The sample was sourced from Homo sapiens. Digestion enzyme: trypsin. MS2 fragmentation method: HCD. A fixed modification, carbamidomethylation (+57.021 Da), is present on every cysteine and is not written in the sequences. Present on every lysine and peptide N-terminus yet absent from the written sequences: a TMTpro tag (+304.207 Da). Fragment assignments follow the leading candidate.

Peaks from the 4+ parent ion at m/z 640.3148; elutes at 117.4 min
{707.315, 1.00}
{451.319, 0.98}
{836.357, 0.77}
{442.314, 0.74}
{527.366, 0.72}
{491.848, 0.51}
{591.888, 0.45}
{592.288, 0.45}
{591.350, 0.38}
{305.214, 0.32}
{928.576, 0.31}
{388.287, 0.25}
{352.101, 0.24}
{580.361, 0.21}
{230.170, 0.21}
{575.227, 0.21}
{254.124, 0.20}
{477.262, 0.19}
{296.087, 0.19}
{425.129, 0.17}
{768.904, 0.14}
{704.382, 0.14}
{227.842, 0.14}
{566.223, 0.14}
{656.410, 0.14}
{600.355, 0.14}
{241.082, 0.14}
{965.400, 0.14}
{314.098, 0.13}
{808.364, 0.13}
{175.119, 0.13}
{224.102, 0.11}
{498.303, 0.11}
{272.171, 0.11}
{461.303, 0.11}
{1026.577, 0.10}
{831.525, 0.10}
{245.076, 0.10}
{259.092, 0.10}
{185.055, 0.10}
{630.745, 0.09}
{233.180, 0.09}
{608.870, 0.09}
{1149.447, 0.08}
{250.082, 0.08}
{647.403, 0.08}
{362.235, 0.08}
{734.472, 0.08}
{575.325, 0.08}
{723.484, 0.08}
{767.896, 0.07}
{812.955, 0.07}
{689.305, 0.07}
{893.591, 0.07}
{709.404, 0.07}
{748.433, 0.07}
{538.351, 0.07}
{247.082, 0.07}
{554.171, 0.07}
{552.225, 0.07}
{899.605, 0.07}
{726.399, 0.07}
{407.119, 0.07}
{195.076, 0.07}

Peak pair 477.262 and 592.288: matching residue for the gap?
Subtraction gives 115.026, which matches the residue mass of aspartate (D) (115.027).

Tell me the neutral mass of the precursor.
With 1.00728 as the proton mass, (m/z − 1.00728) × 4 = 2557.230 Da.

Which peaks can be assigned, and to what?
451.319 (y1), 442.314 (y2 2+), 491.848 (y3 2+), 527.366 (y4 2+), 591.888 (y5 2+), 656.410 (y6 2+), 362.235 (b1), 477.262 (b2), 592.288 (b3), 707.315 (b4), 836.357 (b5), 965.400 (b6), 647.403 (y6-H2O 2+), 748.433 (y8-H3PO4 2+), 812.955 (y9-H3PO4 2+), 689.305 (b4-H2O), 1149.447 (b8-H3PO4), 808.364 (a5), 241.082 (internal EE-H2O), 245.076 (internal DE), 259.092 (internal EE), 305.214 (whole tag)

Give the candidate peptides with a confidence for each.
GDDDEES(+79.97)DEEAVKK
Est. probability: 99%

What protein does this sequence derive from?
U4/U6 small nuclear ribonucleoprotein Prp3 (PRPF3, O43395), residues 613 to 626.

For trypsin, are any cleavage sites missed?
Yes; the enzyme missed 1, after K13.

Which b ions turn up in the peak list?
b1, b2, b3, b4, b5 and b6.

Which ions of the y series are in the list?
y1, y2, y3, y4, y5 and y6.